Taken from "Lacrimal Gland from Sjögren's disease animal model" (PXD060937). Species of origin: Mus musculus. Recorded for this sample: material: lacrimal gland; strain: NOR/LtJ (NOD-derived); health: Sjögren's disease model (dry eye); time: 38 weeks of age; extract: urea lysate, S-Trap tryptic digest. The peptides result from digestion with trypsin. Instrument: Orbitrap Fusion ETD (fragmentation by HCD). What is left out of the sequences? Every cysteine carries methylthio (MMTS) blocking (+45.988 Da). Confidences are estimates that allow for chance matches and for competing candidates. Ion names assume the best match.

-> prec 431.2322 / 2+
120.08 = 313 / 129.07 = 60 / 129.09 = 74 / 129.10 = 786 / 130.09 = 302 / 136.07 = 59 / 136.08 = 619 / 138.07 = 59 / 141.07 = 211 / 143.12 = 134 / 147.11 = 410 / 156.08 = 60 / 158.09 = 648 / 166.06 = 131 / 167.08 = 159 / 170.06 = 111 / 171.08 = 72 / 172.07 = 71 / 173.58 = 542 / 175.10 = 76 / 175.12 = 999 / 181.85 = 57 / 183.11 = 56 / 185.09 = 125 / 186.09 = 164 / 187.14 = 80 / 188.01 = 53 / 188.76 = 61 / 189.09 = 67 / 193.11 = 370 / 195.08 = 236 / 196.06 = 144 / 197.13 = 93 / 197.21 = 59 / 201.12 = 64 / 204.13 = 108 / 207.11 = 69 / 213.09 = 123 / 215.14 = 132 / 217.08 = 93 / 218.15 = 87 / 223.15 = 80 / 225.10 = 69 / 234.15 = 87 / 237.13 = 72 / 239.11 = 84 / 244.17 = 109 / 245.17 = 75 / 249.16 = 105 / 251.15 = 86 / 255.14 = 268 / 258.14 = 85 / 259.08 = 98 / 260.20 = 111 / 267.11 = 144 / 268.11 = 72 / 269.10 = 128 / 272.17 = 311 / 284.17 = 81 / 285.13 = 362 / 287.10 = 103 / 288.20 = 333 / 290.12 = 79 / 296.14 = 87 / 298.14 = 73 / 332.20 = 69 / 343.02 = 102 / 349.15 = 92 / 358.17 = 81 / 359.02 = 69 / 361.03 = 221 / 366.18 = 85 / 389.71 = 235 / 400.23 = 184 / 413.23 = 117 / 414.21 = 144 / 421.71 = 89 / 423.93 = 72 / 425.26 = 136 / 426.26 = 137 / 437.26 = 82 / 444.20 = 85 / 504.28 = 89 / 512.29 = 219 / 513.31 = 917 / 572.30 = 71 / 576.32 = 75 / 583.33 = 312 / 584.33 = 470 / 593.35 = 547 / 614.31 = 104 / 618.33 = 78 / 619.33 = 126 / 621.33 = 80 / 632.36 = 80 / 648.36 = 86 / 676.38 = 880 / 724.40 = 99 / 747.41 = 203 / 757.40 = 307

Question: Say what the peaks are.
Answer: [(175.12, "y1"), (513.31, "y4"), (676.38, "y5"), (158.09, "a2"), (136.08, "Imm-Y"), (272.17, "y2"), (255.14, "y2-NH3"), (747.41, "y6"), (400.23, "y3"), (186.09, "b2"), (349.15, "b3")]

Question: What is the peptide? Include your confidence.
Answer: NAYLQPR
Probability: 99%

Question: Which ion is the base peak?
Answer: Peak m/z 175.12 -> y1: the last residue (R), charge 1+.